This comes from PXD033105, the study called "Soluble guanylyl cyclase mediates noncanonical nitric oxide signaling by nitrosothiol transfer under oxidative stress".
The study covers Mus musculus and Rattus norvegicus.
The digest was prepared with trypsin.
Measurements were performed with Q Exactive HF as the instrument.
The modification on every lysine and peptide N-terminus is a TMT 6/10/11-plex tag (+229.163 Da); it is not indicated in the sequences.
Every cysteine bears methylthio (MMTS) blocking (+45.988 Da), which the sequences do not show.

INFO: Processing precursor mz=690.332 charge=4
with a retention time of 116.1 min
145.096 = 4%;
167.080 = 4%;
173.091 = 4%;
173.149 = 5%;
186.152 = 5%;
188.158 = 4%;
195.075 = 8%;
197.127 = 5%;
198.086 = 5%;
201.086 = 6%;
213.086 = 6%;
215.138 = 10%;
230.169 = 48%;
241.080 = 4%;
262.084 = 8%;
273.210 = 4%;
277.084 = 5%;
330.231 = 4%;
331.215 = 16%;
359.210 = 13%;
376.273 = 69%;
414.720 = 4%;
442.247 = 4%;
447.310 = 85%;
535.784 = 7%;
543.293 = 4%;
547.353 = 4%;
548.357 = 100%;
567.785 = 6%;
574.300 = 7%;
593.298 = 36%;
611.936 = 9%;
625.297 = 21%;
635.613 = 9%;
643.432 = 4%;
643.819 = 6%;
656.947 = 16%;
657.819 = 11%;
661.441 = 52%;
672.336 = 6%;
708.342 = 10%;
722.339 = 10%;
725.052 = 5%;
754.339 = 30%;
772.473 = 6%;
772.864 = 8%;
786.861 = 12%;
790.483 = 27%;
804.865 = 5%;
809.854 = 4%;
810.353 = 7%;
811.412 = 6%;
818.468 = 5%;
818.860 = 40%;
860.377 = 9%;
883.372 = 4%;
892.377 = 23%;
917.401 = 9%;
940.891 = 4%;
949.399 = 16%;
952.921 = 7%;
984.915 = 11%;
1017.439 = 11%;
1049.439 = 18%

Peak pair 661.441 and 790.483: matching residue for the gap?
Here the gap is 129.042, a match for glutamate (E) with its residue mass of 129.043.

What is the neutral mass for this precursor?
2757.299 Da = 4 × (m/z − 1.00728).

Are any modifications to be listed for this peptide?
Yes, report oxidation on M2 and oxidation on M12.

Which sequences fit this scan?
EM[+15.9949]TERLEDEEEM[+15.9949]NAELTAK, probability 99%

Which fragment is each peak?
internal TA-CO 145.096 | internal TA 173.091 | internal LT-H2O 197.127 | internal AE 201.086 | internal LT 215.138 | tag ion 230.169 | internal M[+15.9949]N 262.084 | internal EM[+15.9949] 277.084 | a1 331.215 | b1 359.210 | y1 376.273 | b2-CH4SO 442.247 | y2 447.310 | b3-CH4SO 543.293 | y3 548.357 | b7(2+) 567.785 | b8(2+) 625.297 | y4-H2O 643.432 | y4 661.441 | b4-CH4SO 672.336 | b10(2+) 754.339 | y5-H2O 772.473 | y5 790.483 | b11-H2O(2+) 809.854 | b11-NH3(2+) 810.353 | b11(2+) 818.860 | b12-H2O(2+) 883.372 | b12(2+) 892.377 | b13-NH3(2+) 940.891 | b13(2+) 949.399 | b14(2+) 984.915 | b15(2+) 1049.439

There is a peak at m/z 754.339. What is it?
The peak at m/z 754.339 belongs to b10(2+), i.e. the first 10 residues (EMTERLEDEE), charge 2+.

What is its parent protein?
Myosin-6 (Myh6, Q02566, Mus musculus), residues 923 to 941; number of other genes with the same peptide: 5.

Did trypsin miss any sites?
Cleavage was missed after R5, for a total of 1.